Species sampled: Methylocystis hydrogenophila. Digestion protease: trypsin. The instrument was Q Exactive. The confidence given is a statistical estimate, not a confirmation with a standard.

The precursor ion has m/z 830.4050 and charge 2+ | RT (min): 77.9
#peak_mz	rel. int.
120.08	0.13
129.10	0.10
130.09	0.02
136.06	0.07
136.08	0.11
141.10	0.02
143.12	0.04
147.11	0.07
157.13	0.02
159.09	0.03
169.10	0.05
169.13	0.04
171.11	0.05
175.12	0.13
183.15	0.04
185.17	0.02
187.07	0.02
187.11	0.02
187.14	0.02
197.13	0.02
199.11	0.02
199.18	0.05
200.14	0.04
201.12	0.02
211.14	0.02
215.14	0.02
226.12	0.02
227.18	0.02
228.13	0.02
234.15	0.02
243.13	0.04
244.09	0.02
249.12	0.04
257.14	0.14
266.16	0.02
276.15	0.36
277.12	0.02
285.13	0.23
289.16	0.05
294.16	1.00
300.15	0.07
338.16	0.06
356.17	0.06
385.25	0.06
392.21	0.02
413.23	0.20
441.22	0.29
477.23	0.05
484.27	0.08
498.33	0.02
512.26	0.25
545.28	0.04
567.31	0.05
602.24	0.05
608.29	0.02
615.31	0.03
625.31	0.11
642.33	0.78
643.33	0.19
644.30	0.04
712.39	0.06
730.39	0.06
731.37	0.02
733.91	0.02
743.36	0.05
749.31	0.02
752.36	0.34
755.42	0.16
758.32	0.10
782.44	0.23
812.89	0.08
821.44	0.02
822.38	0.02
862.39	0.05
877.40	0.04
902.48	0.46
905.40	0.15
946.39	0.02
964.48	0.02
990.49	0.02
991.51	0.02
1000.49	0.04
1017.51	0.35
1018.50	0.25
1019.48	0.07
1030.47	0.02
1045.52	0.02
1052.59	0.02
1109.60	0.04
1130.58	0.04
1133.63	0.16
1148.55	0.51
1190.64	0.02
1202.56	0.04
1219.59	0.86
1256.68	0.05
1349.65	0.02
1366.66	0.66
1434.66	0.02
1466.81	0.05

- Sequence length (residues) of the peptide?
  A total of 14 residues.

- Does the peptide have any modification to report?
  Modifications to report: none.

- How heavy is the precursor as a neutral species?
  Using (m/z − 1.00728) × 2, the mass is 1658.795 Da.

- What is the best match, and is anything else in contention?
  {"GVHFAMDFLPQQNR": 0.99}

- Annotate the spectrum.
  120.08 imm. F; 129.10 a2; 175.12 y1; 183.15 int LP-CO; 211.14 int LP; 226.12 int PQ; 257.14 int HF-CO; 266.16 a3; 276.15 b3-H2O; 285.13 int HF; 289.16 y2; 294.16 b3; 356.17 int HFA; 413.23 a4; 441.22 b4; 484.27 a5; 512.26 b5; 545.28 y4; 625.31 y5-NH3; 642.33 y5; 743.36 b13 2+; 752.36 y12 2+; 755.42 y6; 758.32 b7; 877.40 a8; 902.48 y7; 905.40 b8; 1017.51 y8; 1148.55 y9; 1202.56 y10-NH3; 1219.59 y10; 1366.66 y11